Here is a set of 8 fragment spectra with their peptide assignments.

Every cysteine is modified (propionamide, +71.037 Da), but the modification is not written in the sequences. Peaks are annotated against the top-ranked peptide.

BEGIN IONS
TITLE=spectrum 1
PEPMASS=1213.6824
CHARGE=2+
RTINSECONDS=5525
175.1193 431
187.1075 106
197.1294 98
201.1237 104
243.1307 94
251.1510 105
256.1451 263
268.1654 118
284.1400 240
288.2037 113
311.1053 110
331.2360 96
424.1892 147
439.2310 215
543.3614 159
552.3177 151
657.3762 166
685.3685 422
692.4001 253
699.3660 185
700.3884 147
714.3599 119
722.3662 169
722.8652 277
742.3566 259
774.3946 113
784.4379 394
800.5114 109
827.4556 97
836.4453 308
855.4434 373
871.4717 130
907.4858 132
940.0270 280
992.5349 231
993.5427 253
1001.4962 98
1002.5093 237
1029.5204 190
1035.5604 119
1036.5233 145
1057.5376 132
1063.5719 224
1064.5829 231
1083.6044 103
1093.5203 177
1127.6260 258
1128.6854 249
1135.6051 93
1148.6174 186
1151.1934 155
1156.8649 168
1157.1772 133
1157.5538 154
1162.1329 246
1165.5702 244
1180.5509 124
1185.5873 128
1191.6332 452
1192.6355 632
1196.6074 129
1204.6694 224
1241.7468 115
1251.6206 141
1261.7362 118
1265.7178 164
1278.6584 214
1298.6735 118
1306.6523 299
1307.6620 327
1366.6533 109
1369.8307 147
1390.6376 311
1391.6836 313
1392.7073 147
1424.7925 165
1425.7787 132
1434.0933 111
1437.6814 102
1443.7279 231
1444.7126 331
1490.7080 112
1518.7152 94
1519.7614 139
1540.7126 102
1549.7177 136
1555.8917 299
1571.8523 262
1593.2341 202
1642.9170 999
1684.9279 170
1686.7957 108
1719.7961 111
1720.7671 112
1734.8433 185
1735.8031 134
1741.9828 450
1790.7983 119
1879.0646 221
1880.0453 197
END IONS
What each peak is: 175.1193 [y1 +R], 288.2037 [y2 +L], 543.3614 [y5 +AAI], 800.5114 [y8 +TGV], 1128.6854 [y11 +SQL], 1241.7468 [y12 +L], 1369.8307 [y13 +Q], 1555.8917 [y15 +GE], 1642.9170 [y16 +S], 1741.9828 [y17 +V], 1879.0646 [y18 +H], 940.0270 [y18(2+)], 1083.6044 [y21(2+) +SSL], 685.3685 [b6], 784.4379 [b7 +V], 871.4717 [b8 +S], 1057.5376 [b10 +GE], 1185.5873 [b11 +Q], 1298.6735 [b12 +L], 1148.6174 [y22-NH3(2+)], 855.4434 [b16-H2O(2+)], 657.3762 [a6], 1204.6694 [p-H2O(2+)]
Top hit: IFSSLHVSGEQLSQLTGVAAILR (confidence 99%)
Precursor error: +7.1 ppm | Share of listed intensity explained: 30%

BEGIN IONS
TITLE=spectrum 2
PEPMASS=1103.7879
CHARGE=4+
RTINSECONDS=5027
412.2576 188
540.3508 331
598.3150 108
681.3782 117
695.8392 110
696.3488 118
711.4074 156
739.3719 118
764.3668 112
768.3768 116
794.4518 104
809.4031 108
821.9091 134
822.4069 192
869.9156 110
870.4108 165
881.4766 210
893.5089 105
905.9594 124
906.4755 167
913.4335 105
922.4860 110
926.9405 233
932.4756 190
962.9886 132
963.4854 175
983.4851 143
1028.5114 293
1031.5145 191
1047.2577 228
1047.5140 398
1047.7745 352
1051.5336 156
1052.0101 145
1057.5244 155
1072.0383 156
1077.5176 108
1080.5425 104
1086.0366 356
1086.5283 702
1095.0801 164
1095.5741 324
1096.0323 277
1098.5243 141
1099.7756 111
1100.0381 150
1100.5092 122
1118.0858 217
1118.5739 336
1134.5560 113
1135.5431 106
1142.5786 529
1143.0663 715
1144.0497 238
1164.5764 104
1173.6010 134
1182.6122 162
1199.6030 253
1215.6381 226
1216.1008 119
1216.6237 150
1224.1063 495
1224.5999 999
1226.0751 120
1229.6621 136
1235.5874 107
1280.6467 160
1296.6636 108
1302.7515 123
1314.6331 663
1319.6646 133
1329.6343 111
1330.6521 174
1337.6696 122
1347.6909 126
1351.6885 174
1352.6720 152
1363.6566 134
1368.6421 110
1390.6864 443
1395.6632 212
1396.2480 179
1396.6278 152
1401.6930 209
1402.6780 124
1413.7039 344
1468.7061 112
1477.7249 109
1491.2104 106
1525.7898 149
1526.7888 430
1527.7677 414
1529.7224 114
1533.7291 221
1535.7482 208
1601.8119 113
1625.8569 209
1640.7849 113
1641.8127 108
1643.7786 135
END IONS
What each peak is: 412.2576 [y4], 540.3508 [y5 +K], 881.4766 [y8 +PED], 1390.6864 [y12], 695.8392 [y12(2+)], 1527.7677 [y13 +H], 764.3668 [y13(2+)], 905.9594 [y16(2+) +GII], 962.9886 [y17(2+) +N], 1028.5114 [y18(2+) +M], 1086.0366 [y19(2+) +D], 1142.5786 [y20(2+) +L], 1224.1063 [y21(2+) +Y], 1280.6467 [y22(2+) +L], 1337.6696 [y23(2+) +N], 1468.7061 [y25(2+) +FD], 711.4074 [b7], 922.4860 [b9 +PN], 1347.6909 [b13], 869.9156 [b16(2+) +EFD], 926.9405 [b17(2+) +N], 983.4851 [b18(2+) +L], 1098.5243 [b29(3+)], 1077.5176 [y19-NH3(2+)], 1330.6521 [b13-NH3], 1235.5874 [b22-H2O(2+)], 870.4108 [b16(2+) M+1], 963.4854 [y17(2+) M+1], 1224.5999 [y21(2+) M+1]
Top hit: IPVDASKPNPNDVEFDNLYLDMNGIIHPCTHPEDKPAPK (confidence 90%)
Precursor error: -0.6 ppm | Share of listed intensity explained: 34%

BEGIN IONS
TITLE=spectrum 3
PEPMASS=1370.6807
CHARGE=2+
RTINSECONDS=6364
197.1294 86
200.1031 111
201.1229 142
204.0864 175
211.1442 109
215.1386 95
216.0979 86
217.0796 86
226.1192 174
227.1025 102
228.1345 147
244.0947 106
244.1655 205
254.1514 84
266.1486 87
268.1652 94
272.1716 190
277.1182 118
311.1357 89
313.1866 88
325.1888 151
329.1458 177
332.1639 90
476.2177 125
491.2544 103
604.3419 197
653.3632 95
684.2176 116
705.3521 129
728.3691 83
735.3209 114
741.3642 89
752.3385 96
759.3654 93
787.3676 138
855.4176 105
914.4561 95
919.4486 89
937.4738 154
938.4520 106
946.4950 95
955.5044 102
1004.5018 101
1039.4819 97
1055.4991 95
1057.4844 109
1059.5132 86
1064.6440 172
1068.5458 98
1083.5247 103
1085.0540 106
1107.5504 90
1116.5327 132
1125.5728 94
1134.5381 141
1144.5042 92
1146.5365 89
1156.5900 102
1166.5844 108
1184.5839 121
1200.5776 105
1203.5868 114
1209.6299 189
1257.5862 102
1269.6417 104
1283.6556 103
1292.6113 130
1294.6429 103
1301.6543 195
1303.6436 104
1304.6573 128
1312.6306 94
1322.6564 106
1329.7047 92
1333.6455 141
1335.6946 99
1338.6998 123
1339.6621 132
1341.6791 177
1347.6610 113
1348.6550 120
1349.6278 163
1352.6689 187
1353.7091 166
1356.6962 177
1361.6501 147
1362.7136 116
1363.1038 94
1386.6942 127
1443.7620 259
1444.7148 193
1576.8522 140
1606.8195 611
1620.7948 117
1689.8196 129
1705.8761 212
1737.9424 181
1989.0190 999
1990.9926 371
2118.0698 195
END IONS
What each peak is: 491.2544 [y4], 604.3419 [y5 +L], 1209.6299 [y10], 1356.6962 [y11 +F], 1443.7620 [y12 +S], 1606.8195 [y13 +Y], 1705.8761 [y14 +V], 946.4950 [y15(2+) +W], 1989.0190 [y16 +P], 2118.0698 [y17 +E], 1059.5132 [y17(2+)], 200.1031 [b2 +QA], 329.1458 [b3 +E], 476.2177 [b4 +F], 752.3385 [b6 +FE], 1134.5381 [b9 +PWV], 1338.6998 [y11-H2O], 937.4738 [y15-H2O(2+)], 311.1357 [b3-H2O], 1116.5327 [b9-H2O], 1361.6501 [p-H2O(2+)]
Top hit: QAEFFEPWVYSFSYELILQSTR (confidence 98%)
Precursor error: +9.0 ppm | Share of listed intensity explained: 32%

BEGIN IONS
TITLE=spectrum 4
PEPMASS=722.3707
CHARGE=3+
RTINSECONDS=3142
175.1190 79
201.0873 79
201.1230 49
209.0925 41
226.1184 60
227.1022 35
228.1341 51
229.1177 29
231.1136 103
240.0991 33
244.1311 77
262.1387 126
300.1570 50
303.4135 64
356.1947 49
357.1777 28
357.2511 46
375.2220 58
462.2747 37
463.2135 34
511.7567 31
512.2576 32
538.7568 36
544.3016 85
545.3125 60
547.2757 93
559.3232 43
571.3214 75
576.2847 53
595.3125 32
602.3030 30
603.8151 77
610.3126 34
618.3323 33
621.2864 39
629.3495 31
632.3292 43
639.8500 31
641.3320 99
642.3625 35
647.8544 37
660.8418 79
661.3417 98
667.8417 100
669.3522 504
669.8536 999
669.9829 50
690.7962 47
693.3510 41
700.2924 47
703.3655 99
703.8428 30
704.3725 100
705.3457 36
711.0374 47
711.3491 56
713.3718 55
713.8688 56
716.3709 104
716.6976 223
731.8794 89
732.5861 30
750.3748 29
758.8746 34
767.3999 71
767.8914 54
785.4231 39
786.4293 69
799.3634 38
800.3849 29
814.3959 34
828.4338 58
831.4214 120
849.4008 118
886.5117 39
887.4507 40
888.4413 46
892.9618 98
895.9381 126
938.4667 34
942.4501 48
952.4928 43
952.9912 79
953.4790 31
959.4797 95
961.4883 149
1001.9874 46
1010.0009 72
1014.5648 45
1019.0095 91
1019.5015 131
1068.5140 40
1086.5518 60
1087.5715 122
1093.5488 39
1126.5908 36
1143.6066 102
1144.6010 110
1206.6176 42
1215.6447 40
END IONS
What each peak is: 262.1387 [y2 +DK], 375.2220 [y3 +I], 632.3292 [y5 +QE], 703.3655 [y6 +A], 831.4214 [y7 +Q], 959.4797 [y8 +Q], 1143.6066 [y10 +AL], 828.4338 [y14(2+)], 892.9618 [y15(2+) +E], 961.4883 [y16(2+) +H], 641.3320 [y16(3+)], 1019.0095 [y17(2+) +D], 244.1311 [b2 +KD], 511.7567 [b8(2+)], 1093.5488 [b9 +A], 547.2757 [b9(2+)], 1206.6176 [b10 +L], 603.8151 [b10(2+)], 667.8417 [b11(2+) +Q], 731.8794 [b12(2+) +Q], 767.3999 [b13(2+) +A], 895.9381 [b15(2+) +QE], 952.4928 [b16(2+) +I], 1010.0009 [b17(2+) +D], 814.3959 [y7-NH3], 942.4501 [y8-NH3], 1126.5908 [y10-NH3], 952.9912 [y16-NH3(2+)], 226.1184 [b2-H2O], 227.1022 [b2-NH3], 538.7568 [b9-NH3(2+)], 595.3125 [b10-NH3(2+)], 758.8746 [b13-NH3(2+)], 716.3709 [p-H2O(3+)], 716.6976 [p-NH3(3+)], 512.2576 [b8(2+) M+1], 1144.6010 [y10 M+1]
Top hit: KDHENRLEALQQAQEIDK (confidence 99%)
Precursor error: +1.4 ppm | Share of listed intensity explained: 38%

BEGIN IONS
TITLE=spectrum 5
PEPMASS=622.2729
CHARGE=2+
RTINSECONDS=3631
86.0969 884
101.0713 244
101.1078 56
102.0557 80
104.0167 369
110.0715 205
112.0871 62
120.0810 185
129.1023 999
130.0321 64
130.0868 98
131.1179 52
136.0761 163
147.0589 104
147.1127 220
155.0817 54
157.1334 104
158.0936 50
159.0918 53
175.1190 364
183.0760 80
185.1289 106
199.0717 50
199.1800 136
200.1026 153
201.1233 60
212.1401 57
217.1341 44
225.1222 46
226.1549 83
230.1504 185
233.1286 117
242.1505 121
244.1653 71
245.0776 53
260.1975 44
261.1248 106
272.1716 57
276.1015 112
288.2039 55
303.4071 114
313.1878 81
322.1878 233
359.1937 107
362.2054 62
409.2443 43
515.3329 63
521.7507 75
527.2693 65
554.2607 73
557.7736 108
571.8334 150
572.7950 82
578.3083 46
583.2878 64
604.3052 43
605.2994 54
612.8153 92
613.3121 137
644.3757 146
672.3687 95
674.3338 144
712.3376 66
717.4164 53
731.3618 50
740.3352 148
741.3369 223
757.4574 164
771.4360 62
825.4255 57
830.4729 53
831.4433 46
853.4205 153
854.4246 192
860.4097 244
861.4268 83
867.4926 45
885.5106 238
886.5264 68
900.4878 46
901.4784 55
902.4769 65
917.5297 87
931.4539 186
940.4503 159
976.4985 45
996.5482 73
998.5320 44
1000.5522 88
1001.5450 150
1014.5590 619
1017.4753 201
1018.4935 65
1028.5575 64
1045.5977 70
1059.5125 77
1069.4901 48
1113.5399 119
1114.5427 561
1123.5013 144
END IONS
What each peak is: 147.1127 [y1 +K], 409.2443 [y3 +YV], 583.2878 [y4 +C], 712.3376 [y5 +E], 825.4255 [y6 +L], 940.4503 [y7 +D], 1069.4901 [y8 +E], 129.1023 [y1-H2O], 130.0868 [y1-NH3], 147.0589 [a1], 276.1015 [a2], 86.0969 [imm. L/I], 101.1078 [imm. K], 102.0557 [imm. E], 136.0761 [imm. Y]
Top hit: CEDLECYVK (confidence 99%)
Precursor error: +4.2 ppm | Share of listed intensity explained: 24%

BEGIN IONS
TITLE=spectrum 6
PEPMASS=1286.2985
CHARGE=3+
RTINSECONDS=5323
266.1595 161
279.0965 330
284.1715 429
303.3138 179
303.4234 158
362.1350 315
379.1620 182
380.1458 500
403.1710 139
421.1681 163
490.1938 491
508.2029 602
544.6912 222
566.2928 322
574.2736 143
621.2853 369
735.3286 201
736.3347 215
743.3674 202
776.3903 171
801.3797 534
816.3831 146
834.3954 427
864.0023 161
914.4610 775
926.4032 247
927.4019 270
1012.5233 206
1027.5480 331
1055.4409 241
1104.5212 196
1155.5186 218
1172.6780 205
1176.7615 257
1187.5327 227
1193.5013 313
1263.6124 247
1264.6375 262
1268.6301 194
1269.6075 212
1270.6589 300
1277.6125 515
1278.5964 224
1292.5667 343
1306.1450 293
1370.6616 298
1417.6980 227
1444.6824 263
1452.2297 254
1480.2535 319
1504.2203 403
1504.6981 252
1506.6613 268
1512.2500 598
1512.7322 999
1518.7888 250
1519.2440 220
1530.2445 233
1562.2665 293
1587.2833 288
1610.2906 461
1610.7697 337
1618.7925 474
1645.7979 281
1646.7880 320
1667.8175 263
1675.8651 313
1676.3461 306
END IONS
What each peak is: 284.1715 [y2 +HK], 743.3674 [y6], 1193.5013 [y9 +CM[+15.9949]E], 1292.5667 [y10 +V], 1506.6613 [y12 +VD], 1512.2500 [y26(2+)], 1618.7925 [y28(2+) +NV], 279.0965 [b2 +DY], 380.1458 [b3 +T], 508.2029 [b4 +Q], 621.2853 [b5 +I], 735.3286 [b6 +N], 834.3954 [b7 +V], 266.1595 [y2-H2O], 801.3797 [y13-H2O(2+)], 1104.5212 [y18-NH3(2+)], 1417.6980 [y24-H2O(2+)], 1610.2906 [y28-NH3(2+)], 362.1350 [b3-H2O], 490.1938 [b4-H2O], 816.3831 [b7-H2O]
Top hit: DYTQINVGNLELSANHNILQIVDVCM[+15.9949]ESEKDHK (confidence 90%)
Precursor error: +8.5 ppm | Share of listed intensity explained: 37%

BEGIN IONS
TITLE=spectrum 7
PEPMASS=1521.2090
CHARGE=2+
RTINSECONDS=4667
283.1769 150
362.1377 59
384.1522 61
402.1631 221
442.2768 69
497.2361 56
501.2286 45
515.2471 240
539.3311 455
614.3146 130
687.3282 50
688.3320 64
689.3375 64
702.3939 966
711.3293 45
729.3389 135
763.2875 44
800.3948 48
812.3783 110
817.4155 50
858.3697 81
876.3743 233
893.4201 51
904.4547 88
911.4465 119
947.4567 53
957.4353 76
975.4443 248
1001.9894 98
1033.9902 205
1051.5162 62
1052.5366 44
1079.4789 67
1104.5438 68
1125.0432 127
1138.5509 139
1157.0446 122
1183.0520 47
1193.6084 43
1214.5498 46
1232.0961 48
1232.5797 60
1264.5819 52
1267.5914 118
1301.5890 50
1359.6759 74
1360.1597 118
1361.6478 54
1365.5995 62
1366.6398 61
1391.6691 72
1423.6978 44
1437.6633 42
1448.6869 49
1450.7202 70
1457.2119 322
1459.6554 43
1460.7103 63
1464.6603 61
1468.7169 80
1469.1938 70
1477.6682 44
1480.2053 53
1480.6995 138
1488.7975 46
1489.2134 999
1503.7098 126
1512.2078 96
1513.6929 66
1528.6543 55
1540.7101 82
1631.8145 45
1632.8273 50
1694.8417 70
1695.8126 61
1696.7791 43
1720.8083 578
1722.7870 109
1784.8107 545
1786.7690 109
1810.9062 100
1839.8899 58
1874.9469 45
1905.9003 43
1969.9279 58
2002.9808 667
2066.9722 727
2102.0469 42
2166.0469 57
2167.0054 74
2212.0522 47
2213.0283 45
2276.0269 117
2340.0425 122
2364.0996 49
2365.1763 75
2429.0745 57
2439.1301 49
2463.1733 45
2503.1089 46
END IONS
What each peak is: 442.2768 [y4], 539.3311 [y5 +P], 702.3939 [y6 +Y], 817.4155 [y7 +D], 904.4547 [y8 +S], 1051.5162 [y9 +F], 1138.5509 [y10 +S], 1267.5914 [y11 +E], 1366.6398 [y12 +V], 1540.7101 [y13 +C], 1784.8107 [y15 +PM[+15.9949]], 1969.9279 [y17 +GK], 2066.9722 [y18 +P], 1033.9902 [y18(2+)], 2166.0469 [y19 +V], 1157.0446 [y20(2+) +M[+15.9949]], 1214.5498 [y21(2+) +D], 1391.6691 [y25(2+)], 1477.6682 [y27(2+) +GD], 402.1631 [b5], 515.2471 [b6 +I], 614.3146 [b7 +V], 729.3389 [b8 +D], 876.3743 [b9 +M[+15.9949]], 975.4443 [b10 +V], 2340.0425 [b22], 2503.1089 [b23 +Y], 800.3948 [y7-NH3], 1720.8083 [y15-CH4SO], 2002.9808 [y18-CH4SO], 1001.9894 [y18-CH4SO(2+)], 2102.0469 [y19-CH4SO], 1125.0432 [y20-CH4SO(2+)], 2364.0996 [y21-CH4SO], 2463.1733 [y22-CH4SO], 1359.6759 [y25-CH4SO(2+)], 1469.1938 [y27-NH3(2+)], 384.1522 [b5-H2O], 497.2361 [b6-H2O], 711.3293 [b8-H2O], 812.3783 [b9-CH4SO], 858.3697 [b9-H2O], 911.4465 [b10-CH4SO], 957.4353 [b10-H2O], 2276.0269 [b22-CH4SO], 947.4567 [a10], 1489.2134 [p-CH4SO(2+)], 1512.2078 [p-H2O(2+)], 283.1769 [internal-PGK], 362.1377 [internal-VDM[+15.9949]]
Top hit: SGDAAIVDM[+15.9949]VPGKPM[+15.9949]CVESFSDYPPLGR (confidence 99%)
Precursor error: +1.8 ppm | Share of listed intensity explained: 73%

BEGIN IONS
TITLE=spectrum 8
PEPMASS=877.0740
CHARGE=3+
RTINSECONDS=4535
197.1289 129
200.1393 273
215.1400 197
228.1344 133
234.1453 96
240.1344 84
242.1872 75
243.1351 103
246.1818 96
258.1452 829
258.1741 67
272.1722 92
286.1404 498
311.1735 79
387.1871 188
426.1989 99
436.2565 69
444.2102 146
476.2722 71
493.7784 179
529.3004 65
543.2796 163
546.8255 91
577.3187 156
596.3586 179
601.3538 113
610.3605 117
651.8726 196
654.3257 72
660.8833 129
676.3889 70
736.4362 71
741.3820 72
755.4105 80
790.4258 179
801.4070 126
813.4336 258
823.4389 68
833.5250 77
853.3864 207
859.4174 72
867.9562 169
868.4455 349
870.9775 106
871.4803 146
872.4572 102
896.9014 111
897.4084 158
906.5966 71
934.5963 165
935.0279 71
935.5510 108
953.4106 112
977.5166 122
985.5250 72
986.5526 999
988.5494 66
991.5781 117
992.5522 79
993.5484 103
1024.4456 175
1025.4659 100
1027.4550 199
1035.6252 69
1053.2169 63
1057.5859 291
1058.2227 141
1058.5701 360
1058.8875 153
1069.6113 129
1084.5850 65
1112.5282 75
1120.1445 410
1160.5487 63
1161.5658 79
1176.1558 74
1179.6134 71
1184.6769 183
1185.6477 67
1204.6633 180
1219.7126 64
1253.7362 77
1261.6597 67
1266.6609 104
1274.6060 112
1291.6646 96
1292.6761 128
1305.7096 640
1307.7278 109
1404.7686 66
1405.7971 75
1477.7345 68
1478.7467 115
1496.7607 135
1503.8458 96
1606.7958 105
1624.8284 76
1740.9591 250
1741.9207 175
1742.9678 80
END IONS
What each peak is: 953.4106 [y9], 1024.4456 [y10 +A], 853.3864 [y16(2+)], 896.9014 [y17(2+) +S], 1027.4550 [y19(2+) +NF], 1112.5282 [y21(2+) +GI], 243.1351 [b2 +EI], 215.1400 [a2], 897.4084 [y17(2+) M+1]
Top hit: EIYGINFSPNGYHIATGSGDNTCK (confidence 90%)
Precursor error: +3.3 ppm | Share of listed intensity explained: 9%

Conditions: Source organism: Homo sapiens. enzyme=trypsin. Peptides were fragmented with HCD and the spectra were recorded on Q Exactive HF.